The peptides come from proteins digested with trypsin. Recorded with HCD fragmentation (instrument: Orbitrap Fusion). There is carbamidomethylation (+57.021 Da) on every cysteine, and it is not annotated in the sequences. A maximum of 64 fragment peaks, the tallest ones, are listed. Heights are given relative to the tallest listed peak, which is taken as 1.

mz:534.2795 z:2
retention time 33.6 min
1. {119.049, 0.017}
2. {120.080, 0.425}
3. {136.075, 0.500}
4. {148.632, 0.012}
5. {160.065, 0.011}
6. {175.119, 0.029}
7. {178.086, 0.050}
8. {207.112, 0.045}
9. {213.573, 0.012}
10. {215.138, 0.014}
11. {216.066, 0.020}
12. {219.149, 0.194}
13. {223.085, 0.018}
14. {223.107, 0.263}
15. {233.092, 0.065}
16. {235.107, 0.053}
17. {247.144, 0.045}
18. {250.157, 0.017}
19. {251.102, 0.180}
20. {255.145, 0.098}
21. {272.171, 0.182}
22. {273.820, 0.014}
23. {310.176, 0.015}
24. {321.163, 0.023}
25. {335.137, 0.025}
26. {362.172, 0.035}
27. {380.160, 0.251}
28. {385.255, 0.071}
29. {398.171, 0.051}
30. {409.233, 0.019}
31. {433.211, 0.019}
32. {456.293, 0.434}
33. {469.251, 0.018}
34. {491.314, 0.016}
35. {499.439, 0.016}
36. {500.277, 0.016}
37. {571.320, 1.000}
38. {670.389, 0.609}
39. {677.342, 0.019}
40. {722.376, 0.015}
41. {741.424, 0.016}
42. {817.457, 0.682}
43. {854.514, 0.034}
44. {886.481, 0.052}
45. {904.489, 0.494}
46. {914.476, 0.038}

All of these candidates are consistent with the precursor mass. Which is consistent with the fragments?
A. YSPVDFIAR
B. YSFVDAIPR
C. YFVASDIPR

Answer: B
Matching b and y ions: 5 for A, 11 for B and 5 for C.

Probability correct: 99%
Fragment annotation:
120.080,immonium F
136.075,immonium Y
175.119,y1
207.112,internal SF-CO
219.149,internal FV-CO
223.107,a2
233.092,b2-H2O
235.107,internal SF
247.144,internal FV
251.102,b2
255.145,y2-NH3
272.171,y2
362.172,internal FVD
380.160,b3-H2O
385.255,y3
398.171,b3
409.233,y7++
433.211,internal FVDA
456.293,y4
571.320,y5
670.389,y6
817.457,y7
886.481,y8-H2O
904.489,y8